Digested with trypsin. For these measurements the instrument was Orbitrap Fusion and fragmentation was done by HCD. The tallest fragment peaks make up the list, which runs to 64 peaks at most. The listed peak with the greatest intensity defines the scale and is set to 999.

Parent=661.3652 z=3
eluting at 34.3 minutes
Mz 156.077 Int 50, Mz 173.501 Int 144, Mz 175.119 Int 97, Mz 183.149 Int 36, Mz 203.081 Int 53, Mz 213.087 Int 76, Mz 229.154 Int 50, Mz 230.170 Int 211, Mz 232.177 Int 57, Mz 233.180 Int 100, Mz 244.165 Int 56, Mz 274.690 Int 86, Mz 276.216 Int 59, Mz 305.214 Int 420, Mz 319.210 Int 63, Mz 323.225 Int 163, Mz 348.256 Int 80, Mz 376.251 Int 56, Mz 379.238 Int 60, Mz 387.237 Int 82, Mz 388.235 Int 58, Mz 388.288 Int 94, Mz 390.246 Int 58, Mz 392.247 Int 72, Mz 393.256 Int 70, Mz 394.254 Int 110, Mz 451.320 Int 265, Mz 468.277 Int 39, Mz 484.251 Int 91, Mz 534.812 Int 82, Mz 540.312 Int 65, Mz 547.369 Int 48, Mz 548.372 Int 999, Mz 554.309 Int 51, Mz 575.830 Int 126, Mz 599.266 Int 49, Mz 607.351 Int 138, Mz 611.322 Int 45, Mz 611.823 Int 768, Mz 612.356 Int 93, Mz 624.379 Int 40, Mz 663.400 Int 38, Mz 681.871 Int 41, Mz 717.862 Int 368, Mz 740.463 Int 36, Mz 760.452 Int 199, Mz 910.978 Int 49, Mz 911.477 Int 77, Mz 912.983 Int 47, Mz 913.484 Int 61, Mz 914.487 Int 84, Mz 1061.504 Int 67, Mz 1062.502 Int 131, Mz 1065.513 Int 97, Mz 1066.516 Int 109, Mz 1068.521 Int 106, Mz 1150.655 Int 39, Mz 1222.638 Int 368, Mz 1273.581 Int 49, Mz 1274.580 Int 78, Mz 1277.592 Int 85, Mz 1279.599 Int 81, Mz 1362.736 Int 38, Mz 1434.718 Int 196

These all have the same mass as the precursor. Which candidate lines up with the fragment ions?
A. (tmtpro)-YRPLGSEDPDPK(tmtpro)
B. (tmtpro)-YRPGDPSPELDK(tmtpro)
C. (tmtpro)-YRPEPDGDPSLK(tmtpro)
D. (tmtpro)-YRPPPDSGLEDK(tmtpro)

Candidate A: (tmtpro)-YRPLGSEDPDPK(tmtpro).

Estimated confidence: 99%
Assignments:
213.087 internal DP
274.690 y2^2
305.214 whole tag
451.320 y1
468.277 b1
548.372 y2
554.309 b7^2
599.266 internal PLGSED
607.351 b2-NH3
611.823 b8^2
624.379 b2
663.400 y3
717.862 b10^2
760.452 y4
1222.638 b8
1434.718 b10